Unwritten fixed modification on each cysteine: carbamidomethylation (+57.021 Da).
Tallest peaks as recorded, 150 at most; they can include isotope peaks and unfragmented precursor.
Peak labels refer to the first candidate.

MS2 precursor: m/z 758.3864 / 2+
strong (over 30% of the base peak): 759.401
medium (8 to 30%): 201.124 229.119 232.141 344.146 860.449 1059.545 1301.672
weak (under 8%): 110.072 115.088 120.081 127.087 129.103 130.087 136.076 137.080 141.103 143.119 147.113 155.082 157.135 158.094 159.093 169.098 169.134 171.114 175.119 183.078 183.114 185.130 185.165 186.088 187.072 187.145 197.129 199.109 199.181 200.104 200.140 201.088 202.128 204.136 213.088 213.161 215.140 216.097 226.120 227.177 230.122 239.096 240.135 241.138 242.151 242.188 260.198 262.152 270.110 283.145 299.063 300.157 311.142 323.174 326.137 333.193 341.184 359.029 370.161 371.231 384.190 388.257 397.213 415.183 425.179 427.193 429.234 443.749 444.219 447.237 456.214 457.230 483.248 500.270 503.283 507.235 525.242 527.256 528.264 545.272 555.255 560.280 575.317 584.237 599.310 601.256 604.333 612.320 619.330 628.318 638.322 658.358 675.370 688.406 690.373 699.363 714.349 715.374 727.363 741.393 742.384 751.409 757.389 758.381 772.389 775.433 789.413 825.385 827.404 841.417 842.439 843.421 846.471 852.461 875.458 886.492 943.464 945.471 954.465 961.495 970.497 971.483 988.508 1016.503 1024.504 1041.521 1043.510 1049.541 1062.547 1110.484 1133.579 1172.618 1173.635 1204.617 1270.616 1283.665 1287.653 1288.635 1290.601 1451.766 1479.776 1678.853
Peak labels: 147.113: y1, 260.198: y2, 388.257: y3, 503.283: y4, 604.333: y5, 675.370: y6, 789.413: y7, 860.449: y8, 988.508: y9, 1059.545: y10, 1172.618: y11, 1287.653: y12, 229.119: b2, 344.146: b3, 457.230: b4, 528.264: b5, 727.363: b7, 129.103: y1-H2O, 130.087: y1-NH3, 242.188: y2-H2O, 371.231: y3-NH3, 772.389: y7-NH3, 842.439: y8-H2O, 843.421: y8-NH3, 970.497: y9-H2O, 971.483: y9-NH3, 1270.616: y12-NH3, 326.137: b3-H2O, 638.322: b6-H2O, 201.124: a2, 429.234: a4, 500.270: a5, 157.135: internal LA-CO, 158.094: internal AN-CO, 185.130: internal LA, 186.088: internal AN, 200.104: internal AQ, 242.151: internal QL, 300.157: internal DLA, 202.128: a2 M+1, 230.122: b2 M+1
Possible peptides: {"DLDLAQANATDQLK": "99%"}
Modified residues: none
Calculated monoisotopic mass: 1514.7577 Da
Mass error: +0.4 ppm
Backbone bonds with an ion: 12 of 13
Observed mass: 1514.758 Da

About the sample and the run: The sample analysed here came from Enterobacter cloacae. Sample details: strain: ATCC 23355; material: cell lysate; extract: streptavidin enrichment of click-labelled proteins. Digestion: trypsin. The instrument was Q Exactive Plus. Where isotope peaks gave a fragment's charge, it was converted to its singly charged m/z.